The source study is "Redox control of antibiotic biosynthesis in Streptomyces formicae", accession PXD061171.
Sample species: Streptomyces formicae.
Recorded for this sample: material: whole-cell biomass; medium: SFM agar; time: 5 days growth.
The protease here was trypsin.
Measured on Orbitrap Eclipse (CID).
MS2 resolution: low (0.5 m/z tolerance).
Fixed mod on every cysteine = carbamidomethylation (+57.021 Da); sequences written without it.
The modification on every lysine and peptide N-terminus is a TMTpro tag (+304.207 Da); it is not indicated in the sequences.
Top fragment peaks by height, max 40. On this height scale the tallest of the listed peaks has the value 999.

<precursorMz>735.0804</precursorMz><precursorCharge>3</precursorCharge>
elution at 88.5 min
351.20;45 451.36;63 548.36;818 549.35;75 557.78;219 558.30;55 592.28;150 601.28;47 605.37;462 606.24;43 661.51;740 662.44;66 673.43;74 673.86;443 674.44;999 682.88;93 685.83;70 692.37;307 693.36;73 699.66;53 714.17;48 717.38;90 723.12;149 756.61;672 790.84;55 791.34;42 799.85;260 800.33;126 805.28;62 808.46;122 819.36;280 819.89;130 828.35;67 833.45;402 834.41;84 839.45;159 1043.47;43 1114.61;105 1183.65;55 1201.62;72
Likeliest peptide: EQTGLPLASYFSGPK, probability 99%
Elemental formula: C89[13C]14H161N19[15N]4O29; Precursor mass error: +0.5 ppm; Intensity explained: 65%; Bonds covered: 9 of 14; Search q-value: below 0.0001; Source protein: Glycerol kinase (glpK, A0A291Q3S2); Taxon: Streptomyces formicae; Observed mass: 2202.219 Da; Order not fixed by the main ion series: E1-L5, P6-L7
Ion assignments: y1 (451.36); y2 (548.36); y3 (605.37); y4 (692.37); y5 (839.45); y10 2+ (685.83); b5 (833.45); b7 (1043.47); b8 (1114.61); b8 2+ (557.78); b9 (1201.62); b9 2+ (601.28); b10 2+ (682.88); b11 2+ (756.61); b12 2+ (799.85); b13 2+ (828.35); b9-H2O (1183.65); b9-H2O 2+ (592.28); b10-H2O 2+ (673.86); b12-H2O 2+ (790.84); b13-H2O 2+ (819.36); y2 13C (549.35); y3 13C (606.24); y4 13C (693.36); b5 13C (834.41)